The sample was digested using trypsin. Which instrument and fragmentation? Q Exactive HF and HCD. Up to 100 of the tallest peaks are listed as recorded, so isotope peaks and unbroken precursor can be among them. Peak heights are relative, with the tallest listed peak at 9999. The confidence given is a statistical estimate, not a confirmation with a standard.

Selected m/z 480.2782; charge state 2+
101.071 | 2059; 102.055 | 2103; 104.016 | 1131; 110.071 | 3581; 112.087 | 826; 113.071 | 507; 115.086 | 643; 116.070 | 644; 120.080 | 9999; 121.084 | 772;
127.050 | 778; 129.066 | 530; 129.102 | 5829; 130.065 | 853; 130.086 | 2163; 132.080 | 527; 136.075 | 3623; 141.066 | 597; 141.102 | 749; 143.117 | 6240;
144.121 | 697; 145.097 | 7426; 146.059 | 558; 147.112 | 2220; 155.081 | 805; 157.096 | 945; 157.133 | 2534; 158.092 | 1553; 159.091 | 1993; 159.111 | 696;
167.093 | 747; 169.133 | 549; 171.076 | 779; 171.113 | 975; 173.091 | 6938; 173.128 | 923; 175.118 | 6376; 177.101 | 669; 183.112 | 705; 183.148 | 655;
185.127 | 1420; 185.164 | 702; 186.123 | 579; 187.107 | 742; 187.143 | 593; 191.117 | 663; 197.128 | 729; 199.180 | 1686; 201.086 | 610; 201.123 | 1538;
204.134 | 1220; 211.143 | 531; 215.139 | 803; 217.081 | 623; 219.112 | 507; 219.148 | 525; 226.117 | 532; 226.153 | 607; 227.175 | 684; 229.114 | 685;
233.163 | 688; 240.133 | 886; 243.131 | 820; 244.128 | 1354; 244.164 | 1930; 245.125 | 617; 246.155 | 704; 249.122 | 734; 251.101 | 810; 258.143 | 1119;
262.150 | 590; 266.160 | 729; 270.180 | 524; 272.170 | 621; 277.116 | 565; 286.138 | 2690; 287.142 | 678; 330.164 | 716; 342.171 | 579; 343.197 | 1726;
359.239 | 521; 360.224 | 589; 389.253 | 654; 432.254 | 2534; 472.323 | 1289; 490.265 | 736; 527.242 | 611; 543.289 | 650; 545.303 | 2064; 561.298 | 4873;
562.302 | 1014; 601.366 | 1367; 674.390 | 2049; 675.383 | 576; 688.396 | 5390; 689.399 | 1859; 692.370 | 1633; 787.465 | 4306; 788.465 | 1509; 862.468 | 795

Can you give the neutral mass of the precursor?
Taking the proton mass 1.00728 off the m/z and then multiplying by 2 gives 958.542 Da.

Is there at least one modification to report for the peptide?
No modification to report.

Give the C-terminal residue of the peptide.
R = arginine.

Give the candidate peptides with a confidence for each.
1. TAVSELLAR (confidence 99%)

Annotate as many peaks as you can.
- 175.118: y1
- 246.155: y2
- 359.239: y3
- 472.323: y4
- 601.366: y5
- 688.396: y6
- 787.465: y7
- 173.091: b2
- 158.092: y1-NH3
- 155.081: b2-H2O
- 145.097: a2
- 244.164: a3
- 240.133: AVS-H2O internal
- 258.143: AVS internal
- 330.164: SEL internal
- 102.055: Imm-E
- 112.087: Imm-R-NH3
- 689.399: y6 iso1
- 788.465: y7 iso1

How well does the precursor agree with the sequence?
Theoretical m/z 480.2796; mass error -3.0 ppm.